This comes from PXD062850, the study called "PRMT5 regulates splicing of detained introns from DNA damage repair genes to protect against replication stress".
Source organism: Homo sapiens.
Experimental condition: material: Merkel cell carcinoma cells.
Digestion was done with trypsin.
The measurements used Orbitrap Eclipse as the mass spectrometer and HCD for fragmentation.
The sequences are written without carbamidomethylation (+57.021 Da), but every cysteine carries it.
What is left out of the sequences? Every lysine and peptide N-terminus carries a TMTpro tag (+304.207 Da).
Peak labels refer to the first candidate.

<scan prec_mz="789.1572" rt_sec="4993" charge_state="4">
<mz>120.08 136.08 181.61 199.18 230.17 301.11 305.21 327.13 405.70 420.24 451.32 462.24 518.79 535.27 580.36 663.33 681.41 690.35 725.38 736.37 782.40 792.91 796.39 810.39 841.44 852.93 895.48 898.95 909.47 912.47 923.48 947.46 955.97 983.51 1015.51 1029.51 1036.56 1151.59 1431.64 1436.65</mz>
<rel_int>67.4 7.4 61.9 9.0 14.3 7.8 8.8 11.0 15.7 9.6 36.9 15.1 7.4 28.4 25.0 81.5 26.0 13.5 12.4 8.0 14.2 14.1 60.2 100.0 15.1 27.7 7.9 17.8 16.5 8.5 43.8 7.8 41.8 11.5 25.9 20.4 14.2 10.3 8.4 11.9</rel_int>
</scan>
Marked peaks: 451.32 = y1 +K, 580.36 = y2 +E, 681.41 = y3 +T, 841.44 = y4 +C, 912.47 = y5 +A, 983.51 = y6 +A, 796.39 = y11++, 852.93 = y12++ +L, 909.47 = y13++ +L, 420.24 = b1 +D, 535.27 = b2 +D, 663.33 = b3 +Q, 810.39 = b4 +F, 923.48 = b5 +L, 1036.56 = b6 +L, 1151.59 = b7 +D, 782.40 = a4, 895.48 = a5, 301.11 = internal-DGQ, 120.08 = imm F, 305.21 = cleaved tag
Match: DDQFLLDGQLLPDNFIAACTEK and a sodium ion in place of a proton (+21.982 Da), position not fixed by the fragments
Certainty: fairly confident
Other candidates: none close
Organism: Homo sapiens